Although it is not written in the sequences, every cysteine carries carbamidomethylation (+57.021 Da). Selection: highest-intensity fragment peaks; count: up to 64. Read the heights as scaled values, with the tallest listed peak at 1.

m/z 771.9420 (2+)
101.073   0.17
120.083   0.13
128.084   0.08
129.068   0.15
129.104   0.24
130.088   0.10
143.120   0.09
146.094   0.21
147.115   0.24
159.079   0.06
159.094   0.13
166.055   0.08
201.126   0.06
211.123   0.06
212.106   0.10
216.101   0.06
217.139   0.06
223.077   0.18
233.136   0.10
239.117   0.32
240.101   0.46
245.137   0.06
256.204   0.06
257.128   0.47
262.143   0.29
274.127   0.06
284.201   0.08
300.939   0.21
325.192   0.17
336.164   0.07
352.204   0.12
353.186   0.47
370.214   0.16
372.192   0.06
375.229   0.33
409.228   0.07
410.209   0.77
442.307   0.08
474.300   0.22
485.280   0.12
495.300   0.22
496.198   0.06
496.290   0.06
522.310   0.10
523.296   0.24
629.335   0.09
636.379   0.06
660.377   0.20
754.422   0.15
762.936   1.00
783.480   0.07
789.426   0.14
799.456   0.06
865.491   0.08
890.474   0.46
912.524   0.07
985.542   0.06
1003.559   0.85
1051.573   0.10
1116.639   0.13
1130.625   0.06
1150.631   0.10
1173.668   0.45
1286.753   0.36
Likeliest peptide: QQLGILTEWVLDK, 99%
PTMs: none | Chemical formula: C71H115N17O21 | Monoisotopic mass: 1541.8453 Da | Precursor error: +15.6 ppm | Share of listed intensity explained: 74% | Backbone bonds with an ion: 11 of 12 | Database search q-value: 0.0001 | Protein match: DUF402 family protein (BTBSAS_260002, A0A1D2KWV4) | Position in protein: 143-155 | Observed mass: 1541.869 Da | Residues the ladder does not order: none
Peak annotations: 101.073 is a1 | 129.104 is y1-H2O | 130.088 is y1-NH3 | 147.115 is y1 | 159.094 is Imm-W | 239.117 is b2-H2O | 240.101 is b2-NH3 | 257.128 is b2 | 262.143 is y2 | 284.201 is internal-LGI | 352.204 is b3-H2O | 353.186 is b3-NH3 | 370.214 is b3 | 375.229 is y3 | 409.228 is b4-H2O | 410.209 is b4-NH3 | 474.300 is y4 | 522.310 is b5-H2O | 523.296 is b5-NH3 | 636.379 is b6-NH3 | 660.377 is y5 | 762.936 is precursor-H2O 2+ | 789.426 is y6 | 865.491 is b8-H2O | 890.474 is y7 | 985.542 is y8-H2O | 1003.559 is y8 | 1051.573 is b9-H2O | 1116.639 is y9 | 1150.631 is b10-H2O | 1173.668 is y10 | 1286.753 is y11

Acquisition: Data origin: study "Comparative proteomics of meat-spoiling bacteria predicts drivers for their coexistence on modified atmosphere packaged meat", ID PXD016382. Conditions of this sample: material: bacterial cells; medium: meat simulation medium; time: exponential growth phase. The protein sample was treated with trypsin for digestion. The mass spectrometer used was Q Exactive HF-X, with HCD as the fragmentation method.